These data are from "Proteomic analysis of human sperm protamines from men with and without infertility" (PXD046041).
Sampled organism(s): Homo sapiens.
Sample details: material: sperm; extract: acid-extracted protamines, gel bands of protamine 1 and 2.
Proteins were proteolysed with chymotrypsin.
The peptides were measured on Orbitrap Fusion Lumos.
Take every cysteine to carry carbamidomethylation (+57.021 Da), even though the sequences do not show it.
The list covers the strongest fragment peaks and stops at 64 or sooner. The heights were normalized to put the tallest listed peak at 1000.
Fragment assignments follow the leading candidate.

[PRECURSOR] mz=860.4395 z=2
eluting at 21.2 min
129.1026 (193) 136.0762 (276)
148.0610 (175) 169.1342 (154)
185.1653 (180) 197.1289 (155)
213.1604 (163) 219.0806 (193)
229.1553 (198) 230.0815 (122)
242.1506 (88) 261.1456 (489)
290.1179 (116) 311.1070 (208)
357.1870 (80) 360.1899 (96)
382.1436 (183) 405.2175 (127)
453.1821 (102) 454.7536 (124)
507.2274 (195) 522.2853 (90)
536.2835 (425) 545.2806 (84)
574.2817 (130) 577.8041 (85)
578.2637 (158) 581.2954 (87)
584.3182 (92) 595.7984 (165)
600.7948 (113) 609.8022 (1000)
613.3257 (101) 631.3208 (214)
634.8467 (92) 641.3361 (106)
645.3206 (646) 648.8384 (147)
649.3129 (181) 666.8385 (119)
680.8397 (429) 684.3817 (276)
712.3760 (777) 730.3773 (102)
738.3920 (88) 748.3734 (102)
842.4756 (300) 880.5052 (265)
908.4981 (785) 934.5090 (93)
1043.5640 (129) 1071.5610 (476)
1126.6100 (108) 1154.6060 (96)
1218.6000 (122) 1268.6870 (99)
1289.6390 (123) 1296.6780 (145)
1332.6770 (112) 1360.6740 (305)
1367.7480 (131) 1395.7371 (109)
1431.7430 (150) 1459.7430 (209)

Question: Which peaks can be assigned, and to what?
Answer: [(136.0762, "immonium Y"), (148.0610, "y1"), (169.1342, "int. PV-CO"), (185.1653, "int. VL-CO"), (197.1289, "int. PV"), (213.1604, "int. VL"), (219.0806, "int. M[Oxidation]A"), (242.1506, "int. AAV"), (261.1456, "y2"), (290.1179, "int. M[Oxidation]AA"), (311.1070, "int. YM[Oxidation]"), (357.1870, "b3"), (360.1899, "int. PVY"), (382.1436, "int. YM[Oxidation]A"), (405.2175, "b9++"), (453.1821, "int. YM[Oxidation]AA"), (454.7536, "b10++"), (507.2274, "int. PVYM[Oxidation]"), (536.2835, "b11++"), (578.2637, "int. PVYM[Oxidation]A"), (584.3182, "b6"), (600.7948, "b12-H2O++"), (609.8022, "b12++"), (631.3208, "y6-H2O"), (641.3361, "b7"), (645.3206, "b13++"), (680.8397, "b14++"), (684.3817, "a8"), (712.3760, "b8"), (730.3773, "b15++"), (880.5052, "a10"), (908.4981, "b10"), (1043.5640, "a11"), (1071.5610, "b11"), (1154.6060, "b12-CH4SO"), (1218.6000, "b12"), (1289.6390, "b13"), (1296.6780, "b14-CH4SO"), (1332.6770, "a14"), (1360.6740, "b14"), (1395.7371, "b15-CH4SO"), (1431.7430, "a15"), (1459.7430, "b15")]

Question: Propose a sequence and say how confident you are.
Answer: AERVGAGAPVYM[Oxidation]AAVLE
Probability correct: 0.99